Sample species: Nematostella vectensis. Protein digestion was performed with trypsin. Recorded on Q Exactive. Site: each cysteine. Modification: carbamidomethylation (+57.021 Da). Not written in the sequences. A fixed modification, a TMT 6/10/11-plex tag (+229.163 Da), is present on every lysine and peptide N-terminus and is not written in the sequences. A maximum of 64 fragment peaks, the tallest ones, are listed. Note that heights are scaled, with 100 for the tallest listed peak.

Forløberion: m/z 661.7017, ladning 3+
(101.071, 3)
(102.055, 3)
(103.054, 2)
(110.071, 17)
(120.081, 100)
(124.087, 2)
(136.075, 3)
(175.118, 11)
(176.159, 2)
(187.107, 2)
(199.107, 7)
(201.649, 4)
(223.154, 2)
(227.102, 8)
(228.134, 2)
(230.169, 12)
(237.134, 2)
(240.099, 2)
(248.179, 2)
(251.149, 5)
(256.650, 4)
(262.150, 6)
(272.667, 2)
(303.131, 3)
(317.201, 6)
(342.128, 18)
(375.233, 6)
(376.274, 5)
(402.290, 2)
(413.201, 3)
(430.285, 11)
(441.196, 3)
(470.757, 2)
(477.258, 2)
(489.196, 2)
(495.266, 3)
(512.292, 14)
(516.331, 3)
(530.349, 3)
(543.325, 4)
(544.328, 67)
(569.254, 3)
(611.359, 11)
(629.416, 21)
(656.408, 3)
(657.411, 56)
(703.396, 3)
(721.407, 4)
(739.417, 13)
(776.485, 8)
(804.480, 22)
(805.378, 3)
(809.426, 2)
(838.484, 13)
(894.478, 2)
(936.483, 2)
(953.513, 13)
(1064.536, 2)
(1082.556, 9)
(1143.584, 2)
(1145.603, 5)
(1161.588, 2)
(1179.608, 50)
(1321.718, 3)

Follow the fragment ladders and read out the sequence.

With a charge of 3+, the precursor at m/z 661.7017 amounts to 1982.083 Da as a neutral molecule.

y ions: C-terminus first, starting mass water plus a proton (19.018):
y1 175.118: +156.100 = R
y2 262.150: +87.032 = S
y3 375.233: +113.083 = L/I
y4 512.292: +137.059 = H
y5 611.359: +99.067 = V
y6 739.417: +128.058 = Q
y7 838.484: +99.067 = V
y8 953.513: +115.029 = D
y9 1082.556: +129.043 = E
y10 1179.608: +97.052 = P
Step from the last y ion to MH+: 803.48 = a gap, left open

Beginning at a proton (1.007), read the b ions from the N-terminus:
b1 317.201: +316.194 = S with the terminal +229.16
b2 430.285: +113.084 = L/I
b3 544.328: +114.043 = N
b4 657.411: +113.083 = L/I
b5 804.480: +147.069 = F
b ion 1145.603: +341.123 = a gap, left open

The peptide SINLFPEDVQVHLSR is the match, with a theoretical mass of 1982.079 Da. The steps do not tell L from I, so the letters chosen there are not shown by the ladders.

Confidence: very strong
Labelled peaks:
y1: 175.118
y2: 262.150
y3: 375.233
y4: 512.292
y4²⁺: 256.650
y5: 611.359
y6: 739.417
y7: 838.484
y8: 953.513
y8²⁺: 477.258
y9: 1082.556
y10: 1179.608
b1: 317.201
b2: 430.285
b3: 544.328
b4: 657.411
b5: 804.480
b8: 1145.603
y4-NH3: 495.266
y6-H2O: 721.407
y8-NH3: 936.483
y9-H2O: 1064.536
y10-H2O: 1161.588
a2: 402.290
a3: 516.331
a4: 629.416
a5: 776.485
internal PE-CO: 199.107
internal HL-CO: 223.154
internal PE: 227.102
internal IN: 228.134
internal VH: 237.134
internal HL: 251.149
internal PED: 342.128
internal PEDV: 441.196
internal FPED: 489.196
internal PEDVQ: 569.254
imm. Q: 101.071
imm. E: 102.055
imm. H: 110.071
imm. F: 120.081
whole tag: 230.169